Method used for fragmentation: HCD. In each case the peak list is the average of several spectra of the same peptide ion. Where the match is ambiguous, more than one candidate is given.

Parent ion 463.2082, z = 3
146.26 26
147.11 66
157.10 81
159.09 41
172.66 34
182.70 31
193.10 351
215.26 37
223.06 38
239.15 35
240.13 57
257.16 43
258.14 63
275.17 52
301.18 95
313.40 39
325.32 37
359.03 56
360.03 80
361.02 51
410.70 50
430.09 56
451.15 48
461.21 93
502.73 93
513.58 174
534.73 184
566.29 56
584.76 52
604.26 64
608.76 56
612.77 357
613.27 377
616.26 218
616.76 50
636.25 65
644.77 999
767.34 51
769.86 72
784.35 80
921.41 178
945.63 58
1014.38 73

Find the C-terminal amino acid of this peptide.
K = lysine.

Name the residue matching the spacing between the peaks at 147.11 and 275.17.
Spacing 128.06 -> glutamine (Q), residue mass 128.06.

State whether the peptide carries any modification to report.
Yes - oxidation on M4, oxidation on H5 and oxidation on W6.

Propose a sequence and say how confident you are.
#1 VGYM(+15.99)H(+15.99)W(+15.99)YQQK: 0.99

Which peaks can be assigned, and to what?
- y1, 147.11
- y2, 275.17
- y4, 566.29
- y6, 921.41
- y6^2+, 461.21
- y7^2+, 534.73
- y8^2+, 616.26
- y9^2+, 644.77
- b2, 157.10
- y2-18, 257.16
- y2-17, 258.14
- y7-64^2+, 502.73
- y9-64^2+, 612.77
- y9-17^2+, 636.25
- imm W, 159.09
- y9-64^2+ 13C, 613.27
- y8^2+ 13C, 616.76

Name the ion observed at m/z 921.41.
m/z 921.41: y6, the last 6 residues (HWYQQK), charge 1+.

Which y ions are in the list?
y1, y2, y4, y6, y7, y8 and y9.

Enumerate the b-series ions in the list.
b2.